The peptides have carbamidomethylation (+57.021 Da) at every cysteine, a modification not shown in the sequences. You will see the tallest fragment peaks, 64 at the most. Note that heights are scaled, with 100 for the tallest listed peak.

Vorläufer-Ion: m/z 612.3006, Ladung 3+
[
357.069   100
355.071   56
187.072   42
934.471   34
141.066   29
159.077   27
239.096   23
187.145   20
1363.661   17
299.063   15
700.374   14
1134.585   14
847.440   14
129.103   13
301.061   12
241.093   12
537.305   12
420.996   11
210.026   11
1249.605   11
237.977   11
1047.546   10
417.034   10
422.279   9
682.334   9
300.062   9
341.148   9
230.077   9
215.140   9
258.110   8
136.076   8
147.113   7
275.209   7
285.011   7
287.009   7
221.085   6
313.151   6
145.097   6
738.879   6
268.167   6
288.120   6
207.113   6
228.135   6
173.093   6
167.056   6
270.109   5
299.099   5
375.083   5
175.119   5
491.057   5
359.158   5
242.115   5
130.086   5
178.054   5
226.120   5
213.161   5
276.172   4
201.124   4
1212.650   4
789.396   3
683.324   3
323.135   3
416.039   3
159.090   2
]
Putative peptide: ADATINDSLSFYDFKK
Conf.: near certain
Mods: none; Share of listed intensity explained: 39%; Bonds covered: 14 of 15; Precursor neutral mass: 1833.880 Da
Peak identities: 129.103 is y1-H2O; 130.086 is y1-NH3; 136.076 is Imm-Y; 147.113 is y1; 159.077 is a2; 187.072 is b2; 258.110 is b3; 270.109 is internal-DAT-H2O; 275.209 is y2; 288.120 is internal-DAT; 341.148 is b4-H2O; 359.158 is b4; 422.279 is y3; 537.305 is y4; 682.334 is y11^2+; 700.374 is y5; 738.879 is y12^2+; 789.396 is y13^2+; 847.440 is y6; 934.471 is y7; 1047.546 is y8; 1134.585 is y9; 1249.605 is y10; 1363.661 is y11

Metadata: For digestion, trypsin was used. The mass spectrometer used for acquisition was Q Exactive.